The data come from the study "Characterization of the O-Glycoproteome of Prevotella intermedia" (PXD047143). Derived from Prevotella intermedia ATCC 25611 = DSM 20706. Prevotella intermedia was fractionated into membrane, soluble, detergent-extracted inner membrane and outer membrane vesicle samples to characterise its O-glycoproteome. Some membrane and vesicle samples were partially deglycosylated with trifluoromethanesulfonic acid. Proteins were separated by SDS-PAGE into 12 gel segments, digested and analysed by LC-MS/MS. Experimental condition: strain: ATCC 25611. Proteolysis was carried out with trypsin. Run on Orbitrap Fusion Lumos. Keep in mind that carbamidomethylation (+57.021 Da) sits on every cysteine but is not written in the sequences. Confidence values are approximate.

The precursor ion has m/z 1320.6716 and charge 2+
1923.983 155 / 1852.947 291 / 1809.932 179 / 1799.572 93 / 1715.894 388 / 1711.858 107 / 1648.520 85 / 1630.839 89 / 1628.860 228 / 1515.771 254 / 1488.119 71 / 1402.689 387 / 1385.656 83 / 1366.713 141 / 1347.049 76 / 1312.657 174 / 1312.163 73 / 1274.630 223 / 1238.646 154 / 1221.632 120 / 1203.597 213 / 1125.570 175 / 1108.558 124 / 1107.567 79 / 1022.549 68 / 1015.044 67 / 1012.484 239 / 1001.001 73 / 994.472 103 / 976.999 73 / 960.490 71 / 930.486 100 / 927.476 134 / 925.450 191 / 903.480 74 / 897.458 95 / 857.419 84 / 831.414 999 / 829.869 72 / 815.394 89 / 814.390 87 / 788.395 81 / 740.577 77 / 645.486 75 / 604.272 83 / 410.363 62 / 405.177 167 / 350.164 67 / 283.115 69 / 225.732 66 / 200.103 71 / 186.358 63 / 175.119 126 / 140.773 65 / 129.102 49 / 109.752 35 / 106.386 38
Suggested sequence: AQFEQLAHSLIQACLVPCQSAIR, 0.99
Theoretical neutral mass: 2639.3312 Da; Share of listed intensity explained: 74%; Bonds covered: 13 of 22; Organism: Prevotella intermedia; Precursor neutral mass: 2639.329 Da; Stretches of unproven order: A1-Q2, F3-Q5, C14-L15, P17-I22
Peak assignments: y1+ (175.119) | b2+ (200.103) | QFE internal (405.177) | b5+ (604.272) | b7+ (788.395) | y7-NH3+ (814.390) | y7-NH3+ isotope (815.394) | y7+ (831.414) | a8+ (897.458) | b8+ (925.450) | y8+ (930.486) | b9-H2O+ (994.472) | b9+ (1012.484) | b10-H2O+ (1107.567) | b10+ (1125.570) | y10+ (1203.597) | b11-NH3+ (1221.632) | b11+ (1238.646) | y11+ (1274.630) | prec-NH3++ (1312.163) | prec-NH3++ isotope (1312.657) | b12+ (1366.713) | y12-NH3+ (1385.656) | y12+ (1402.689) | y13+ (1515.771) | y14+ (1628.860) | y15+ (1715.894) | b16+ (1809.932) | y16+ (1852.947) | y17+ (1923.983)